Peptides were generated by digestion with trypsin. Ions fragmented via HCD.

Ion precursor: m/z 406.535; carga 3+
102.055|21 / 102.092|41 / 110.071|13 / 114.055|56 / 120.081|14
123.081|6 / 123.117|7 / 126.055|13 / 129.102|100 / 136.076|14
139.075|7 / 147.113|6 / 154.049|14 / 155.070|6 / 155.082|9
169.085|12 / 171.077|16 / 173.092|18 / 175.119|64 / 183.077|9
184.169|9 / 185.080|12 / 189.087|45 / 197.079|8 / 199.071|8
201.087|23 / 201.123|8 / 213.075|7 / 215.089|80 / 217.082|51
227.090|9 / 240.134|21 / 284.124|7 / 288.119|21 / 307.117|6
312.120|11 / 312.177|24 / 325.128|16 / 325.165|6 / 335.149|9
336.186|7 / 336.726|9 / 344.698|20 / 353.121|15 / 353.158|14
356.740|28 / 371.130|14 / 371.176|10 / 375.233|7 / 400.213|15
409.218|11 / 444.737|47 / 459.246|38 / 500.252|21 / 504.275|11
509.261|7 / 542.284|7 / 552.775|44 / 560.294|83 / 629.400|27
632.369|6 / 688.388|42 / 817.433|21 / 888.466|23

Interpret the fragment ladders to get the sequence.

Precursor at m/z 406.535 and 3+, hence neutral mass 1216.583 Da.

Start at 19.018 (water plus a proton) and follow the y series from the C-terminus:
y1 175.119: +156.101 = R
y2 312.177: +137.058 = H
y3 459.246: +147.069 = F
y4 560.294: +101.048 = T
y5 688.388: +128.094 = K
y6 817.433: +129.045 = E
y7 888.466: +71.033 = A
Taking the last y ion from MH+ leaves 329.12 = an unresolved gap

b ions, from the N-terminus, starting at a proton (1.007):
b1 114.055: +113.048 = A with the terminal +42.01
b2 201.087: +87.032 = S

Given the precursor mass, the b ion at 201.087 and the y ion at 888.466 break bonds that are 129.04 apart: E

The matched sequence, [+42.0106]-ASEAEKTFHR, has a theoretical mass of 1216.584 Da.

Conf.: firm
Labelled peaks:
102.055 Imm-E
110.071 Imm-H
114.055 b1
120.081 Imm-F
173.092 a2
175.119 y1
183.077 b2-H2O
189.087 internal SE-CO
199.071 internal SE-H2O
201.087 b2
217.082 internal SE
288.119 internal SEA
312.120 b3-H2O
312.177 y2
336.186 y5-NH3^2
344.698 y5^2
371.176 b7-H2O^2
400.213 y6-H2O^2
409.218 y6^2
444.737 y7^2
459.246 y3
500.252 y8-H2O^2
509.261 y8^2
542.284 y4-H2O
552.775 y9^2
560.294 y4
688.388 y5
817.433 y6
888.466 y7